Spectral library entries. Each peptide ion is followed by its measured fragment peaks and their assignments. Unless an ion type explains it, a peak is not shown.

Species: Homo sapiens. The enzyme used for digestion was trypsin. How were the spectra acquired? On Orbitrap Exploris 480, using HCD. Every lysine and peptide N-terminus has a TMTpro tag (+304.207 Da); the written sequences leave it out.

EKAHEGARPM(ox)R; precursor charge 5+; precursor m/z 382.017
110.071 , 1.000 = immonium H
112.087 , 0.064 = immonium R-NH3
158.093 , 0.105 = y1-NH3
175.119 , 0.410 = y1
305.215 , 0.458 = cleaved tag
355.209 , 0.131 = y3-CH4SO
384.709 , 0.146 = y7-CH4SO²⁺
416.710 , 0.052 = y7²⁺
433.784 , 0.185 = b2²⁺
434.257 , 0.097 = b1
469.302 , 0.071 = b3²⁺
469.803 , 0.081 = b3²⁺+i
Assignment confidence: 95%